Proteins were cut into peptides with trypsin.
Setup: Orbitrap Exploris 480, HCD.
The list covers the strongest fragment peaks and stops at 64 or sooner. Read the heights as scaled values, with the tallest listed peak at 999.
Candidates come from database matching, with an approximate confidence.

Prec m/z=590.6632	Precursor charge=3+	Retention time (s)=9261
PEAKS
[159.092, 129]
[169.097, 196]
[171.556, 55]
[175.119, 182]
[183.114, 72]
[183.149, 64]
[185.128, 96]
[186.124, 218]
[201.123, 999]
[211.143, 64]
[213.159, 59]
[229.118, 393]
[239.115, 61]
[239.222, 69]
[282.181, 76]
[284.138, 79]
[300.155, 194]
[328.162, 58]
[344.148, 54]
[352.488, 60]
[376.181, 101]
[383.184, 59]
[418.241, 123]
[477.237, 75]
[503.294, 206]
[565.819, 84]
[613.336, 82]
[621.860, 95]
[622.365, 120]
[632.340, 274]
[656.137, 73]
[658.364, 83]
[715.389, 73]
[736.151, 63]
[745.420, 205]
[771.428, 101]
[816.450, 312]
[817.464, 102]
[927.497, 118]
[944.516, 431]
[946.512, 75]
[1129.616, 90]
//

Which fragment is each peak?
175.12: y1
503.29: y4
632.34: y5
745.42: y6
816.45: y7
944.52: y8
1129.62: y9
621.86: y10 2+
771.43: y13 2+
229.12: b2
927.50: y8-NH3
201.12: a2
185.13: int(IA)
300.16: int(IAD)
622.37: y10 2+ 13C

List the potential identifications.
DLIADLK[+57.0215]QALESQLR (strong)

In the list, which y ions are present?
y1, y4, y5, y6, y7, y8, y9, y10 and y13.

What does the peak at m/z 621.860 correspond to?
The peak at m/z 621.860 is assigned to y10 2+, which represents the last 10 residues (LKQALESQLR), charge 2+.

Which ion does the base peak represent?
The ion a2 accounts for m/z 201.123: the first 2 residues (DL), charge 1+, minus CO.

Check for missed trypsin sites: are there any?
No, none.